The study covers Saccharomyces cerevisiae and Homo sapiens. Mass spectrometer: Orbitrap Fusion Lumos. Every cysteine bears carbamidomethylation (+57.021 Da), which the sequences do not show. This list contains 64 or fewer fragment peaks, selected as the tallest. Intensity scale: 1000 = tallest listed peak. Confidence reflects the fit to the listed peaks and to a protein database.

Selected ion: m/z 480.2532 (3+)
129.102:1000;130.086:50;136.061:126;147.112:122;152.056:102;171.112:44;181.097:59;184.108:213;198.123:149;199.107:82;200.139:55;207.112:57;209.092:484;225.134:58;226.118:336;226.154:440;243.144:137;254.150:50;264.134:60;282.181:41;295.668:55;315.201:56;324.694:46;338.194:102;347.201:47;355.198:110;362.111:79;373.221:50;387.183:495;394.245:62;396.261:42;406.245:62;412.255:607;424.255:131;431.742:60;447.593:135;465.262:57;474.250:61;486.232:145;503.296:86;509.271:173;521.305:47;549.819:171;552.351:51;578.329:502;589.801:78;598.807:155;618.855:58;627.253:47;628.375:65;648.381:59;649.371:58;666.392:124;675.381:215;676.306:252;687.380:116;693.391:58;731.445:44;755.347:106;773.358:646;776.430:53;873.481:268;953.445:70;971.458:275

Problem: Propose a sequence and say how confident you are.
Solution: NKPKPTPPS[Phospho]PPAK (0.99)

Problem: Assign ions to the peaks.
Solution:
147.112 y1
315.201 y3
412.255 y4
676.306 y6
773.358 y7
387.183 y7++
971.458 y9
486.232 y9++
598.807 y11++
243.144 b2
666.392 b6
129.102 y1-H2O
130.086 y1-NH3
200.139 y2-H2O
394.245 y4-H2O
578.329 y6-H3PO4
675.381 y7-H3PO4
755.347 y7-H2O
338.194 y7-H3PO4++
776.430 y8-H3PO4
873.481 y9-H3PO4
953.445 y9-H2O
549.819 y11-H3PO4++
589.801 y11-H2O++
225.134 b2-H2O
226.118 b2-NH3
648.381 b6-H2O
649.371 b6-NH3
324.694 b6-H2O++
373.221 b7-H2O++
465.262 b9-H3PO4++
447.593 precursor-H3PO4+++
474.250 precursor-H2O+++
171.112 internal PT-CO
181.097 internal PT-H2O
199.107 internal PT
226.154 internal KP
362.111 internal PPS[Phospho]
424.255 internal PKPT
521.305 internal PKPTP
627.253 internal PPS[Phospho]PPA